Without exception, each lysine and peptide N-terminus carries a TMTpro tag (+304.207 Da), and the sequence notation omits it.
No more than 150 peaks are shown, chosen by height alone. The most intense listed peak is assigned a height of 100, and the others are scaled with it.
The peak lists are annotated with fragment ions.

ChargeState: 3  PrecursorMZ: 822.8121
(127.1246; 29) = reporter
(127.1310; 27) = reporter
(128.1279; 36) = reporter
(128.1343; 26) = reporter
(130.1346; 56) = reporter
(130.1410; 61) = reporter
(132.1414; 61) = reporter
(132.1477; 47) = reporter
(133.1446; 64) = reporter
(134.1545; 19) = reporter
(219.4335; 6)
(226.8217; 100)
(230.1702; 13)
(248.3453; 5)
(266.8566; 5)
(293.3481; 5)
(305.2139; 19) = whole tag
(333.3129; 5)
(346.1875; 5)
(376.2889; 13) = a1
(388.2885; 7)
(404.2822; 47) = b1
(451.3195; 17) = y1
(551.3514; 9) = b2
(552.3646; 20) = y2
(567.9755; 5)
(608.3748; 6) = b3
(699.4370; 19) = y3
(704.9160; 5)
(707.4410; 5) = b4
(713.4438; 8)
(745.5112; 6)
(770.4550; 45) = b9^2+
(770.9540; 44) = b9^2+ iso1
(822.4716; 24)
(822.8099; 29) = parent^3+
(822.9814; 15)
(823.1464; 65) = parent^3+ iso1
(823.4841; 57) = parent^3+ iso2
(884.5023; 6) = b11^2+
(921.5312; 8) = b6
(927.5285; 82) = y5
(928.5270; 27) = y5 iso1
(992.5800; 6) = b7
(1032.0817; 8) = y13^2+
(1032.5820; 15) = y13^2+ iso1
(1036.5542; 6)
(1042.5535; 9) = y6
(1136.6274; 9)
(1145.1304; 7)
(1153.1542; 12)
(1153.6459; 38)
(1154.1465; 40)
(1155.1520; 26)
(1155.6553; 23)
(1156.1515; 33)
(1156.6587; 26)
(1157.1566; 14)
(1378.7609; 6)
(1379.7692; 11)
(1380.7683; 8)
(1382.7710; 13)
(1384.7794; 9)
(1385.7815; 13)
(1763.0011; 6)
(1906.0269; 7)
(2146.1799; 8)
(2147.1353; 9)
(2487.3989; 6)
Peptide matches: {"VFGVDVAKDPMFTK": "99%"}
Theoretical neutral mass: 2465.4174 Da | Precursor error: -1.2 ppm | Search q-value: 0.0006 | Protein match: Putative ATP-binding component of a transport system (yadG, Q6ML88) | Position in protein: 65-78 | Organism: Bdellovibrio bacteriovorus | Precursor neutral mass: 2465.414 Da

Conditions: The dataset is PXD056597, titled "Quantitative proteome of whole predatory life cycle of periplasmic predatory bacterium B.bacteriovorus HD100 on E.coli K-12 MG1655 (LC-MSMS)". The material is from Bdellovibrio bacteriovorus HD100. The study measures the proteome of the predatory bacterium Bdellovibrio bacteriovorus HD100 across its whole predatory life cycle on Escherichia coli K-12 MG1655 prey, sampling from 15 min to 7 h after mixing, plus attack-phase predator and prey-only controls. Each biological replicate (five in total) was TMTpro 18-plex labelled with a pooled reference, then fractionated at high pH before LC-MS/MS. Experimental condition: strain: HD100 and K-12 MG1655; material: cell pellet; genotype: wild type; medium: Ca/HEPES buffer. The peptides result from digestion with trypsin. The peptides were measured on Orbitrap Fusion Lumos.